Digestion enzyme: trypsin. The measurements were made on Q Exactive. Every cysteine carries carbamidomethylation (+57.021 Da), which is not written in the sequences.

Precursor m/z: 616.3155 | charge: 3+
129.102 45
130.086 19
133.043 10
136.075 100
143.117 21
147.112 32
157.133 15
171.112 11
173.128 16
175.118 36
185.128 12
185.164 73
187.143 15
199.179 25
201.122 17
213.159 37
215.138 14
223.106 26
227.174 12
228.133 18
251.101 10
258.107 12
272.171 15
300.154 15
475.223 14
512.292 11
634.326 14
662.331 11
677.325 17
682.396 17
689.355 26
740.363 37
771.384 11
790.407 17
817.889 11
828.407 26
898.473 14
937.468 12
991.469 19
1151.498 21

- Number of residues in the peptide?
  It contains 16 residues.

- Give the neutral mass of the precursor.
  It comes to 1845.925 Da, via (m/z − 1.00728) × 3.

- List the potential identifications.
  {"LVLADALCYGHTFNPR": "99%"}

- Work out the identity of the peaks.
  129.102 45 none
130.086 19 none
133.043 10 immonium C(cam)
136.075 100 immonium Y
143.117 21 none
147.112 32 none
157.133 15 internal-LA-CO
171.112 11 none
173.128 16 none
175.118 36 y1
185.128 12 internal-LA
185.164 73 a2
187.143 15 none
199.179 25 none
201.122 17 none
213.159 37 b2
215.138 14 none
223.106 26 none
227.174 12 none
228.133 18 none
251.101 10 none
258.107 12 internal-ADA
272.171 15 y2
300.154 15 internal-LAD
475.223 14 none
512.292 11 none
634.326 14 y5
662.331 11 none
677.325 17 none
682.396 17 none
689.355 26 none
740.363 37 none
771.384 11 y6
790.407 17 none
817.889 11 y14 2+
828.407 26 y7
898.473 14 none
937.468 12 none
991.469 19 y8
1151.498 21 y9

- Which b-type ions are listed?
  b2.